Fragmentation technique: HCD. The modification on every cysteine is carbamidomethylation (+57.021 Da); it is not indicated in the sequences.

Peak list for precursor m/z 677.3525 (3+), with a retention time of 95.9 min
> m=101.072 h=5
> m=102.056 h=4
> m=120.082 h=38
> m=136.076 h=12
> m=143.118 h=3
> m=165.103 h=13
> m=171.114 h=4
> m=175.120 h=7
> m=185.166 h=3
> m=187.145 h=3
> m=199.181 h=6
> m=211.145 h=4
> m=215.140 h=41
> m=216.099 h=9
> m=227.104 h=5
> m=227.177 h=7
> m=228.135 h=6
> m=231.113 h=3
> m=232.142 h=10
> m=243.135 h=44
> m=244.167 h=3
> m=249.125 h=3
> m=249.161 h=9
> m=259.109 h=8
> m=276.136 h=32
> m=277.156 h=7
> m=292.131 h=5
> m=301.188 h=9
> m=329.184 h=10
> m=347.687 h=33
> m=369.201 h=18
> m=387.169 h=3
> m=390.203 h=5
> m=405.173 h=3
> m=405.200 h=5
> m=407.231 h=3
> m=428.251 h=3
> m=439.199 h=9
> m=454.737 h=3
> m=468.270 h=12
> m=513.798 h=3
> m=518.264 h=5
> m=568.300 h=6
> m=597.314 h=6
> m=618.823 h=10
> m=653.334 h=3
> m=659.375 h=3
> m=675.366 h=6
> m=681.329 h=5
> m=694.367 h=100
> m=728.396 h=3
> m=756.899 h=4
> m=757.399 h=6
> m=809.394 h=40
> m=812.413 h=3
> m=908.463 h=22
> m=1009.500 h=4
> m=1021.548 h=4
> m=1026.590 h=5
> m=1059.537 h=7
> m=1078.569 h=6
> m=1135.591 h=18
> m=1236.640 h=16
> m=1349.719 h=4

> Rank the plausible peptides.
LEFQYLTGGLVDPEVHGR [confident, 99%]

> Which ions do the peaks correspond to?
imm(Q) = 101.072, imm(E) = 102.056, imm(F) = 120.082, imm(Y) = 136.076, int(GL-CO) = 143.118, int(GL) = 171.114, y1 = 175.120, a2 = 215.140, int(TGG) = 216.099, int(PE) = 227.104, int(GGL) = 228.135, y2 = 232.142, b2 = 243.135, int(YL-CO) = 249.161, int(FQ) = 276.136, int(YL) = 277.156, int(QY) = 292.131, int(LTGG) = 329.184, y6^2 = 347.687, y3 = 369.201, b3 = 390.203, y7^2 = 405.200, int(FQY) = 439.199, y8^2 = 454.737, y4 = 468.270, b4 = 518.264, y11^2 = 568.300, y5 = 597.314, y12^2 = 618.823, a5 = 653.334, y13^2 = 675.366, b5 = 681.329, y6 = 694.367, y14^2 = 756.899, y14^2 13C = 757.399, y7 = 809.394, y15-NH3^2 = 812.413, y8 = 908.463, b9 = 1009.500, y9 = 1021.548, y10 = 1078.569, y11 = 1135.591, y12 = 1236.640, y13 = 1349.719

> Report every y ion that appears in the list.
y1, y2, y3, y4, y5, y6, y7, y8, y9, y10, y11, y12, y13 and y14.